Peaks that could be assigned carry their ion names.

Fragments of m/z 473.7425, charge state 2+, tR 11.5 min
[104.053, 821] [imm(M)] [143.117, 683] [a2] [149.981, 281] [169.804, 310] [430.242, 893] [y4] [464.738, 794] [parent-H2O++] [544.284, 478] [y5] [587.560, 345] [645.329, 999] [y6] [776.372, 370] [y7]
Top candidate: GLMTNPTGR
Match probability: 0.99
Mods: none
Elemental formula: C38H67N13O13S
Bond coverage: 4 of 8
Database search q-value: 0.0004
Source protein: DNA-directed RNA polymerase subunit beta' (rpoC, A0A4P9C8M9)
Organism: Eubacterium maltosivorans
Order not fixed by the main ion series: G1-L2, P6-R9

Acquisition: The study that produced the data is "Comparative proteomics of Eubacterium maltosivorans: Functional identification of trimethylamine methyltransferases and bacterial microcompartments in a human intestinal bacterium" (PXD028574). Organism of origin: Eubacterium maltosivorans. Cell pellets were sonicated, reduced (DTT), denatured (urea), alkylated (acrylamide), cleaned up by PAC on speedbeads, trypsin-digested overnight; peptides analysed by nanoLC-MS/MS on an Orbitrap Exploris 480. Recorded for this sample: material: cells; medium: basal medium with 2.5 g/L peptone and 2.5 g/L yeast extract; time: late exponential phase. The proteins were cleaved with trypsin. Instrument = Orbitrap Exploris 480; fragmentation = HCD.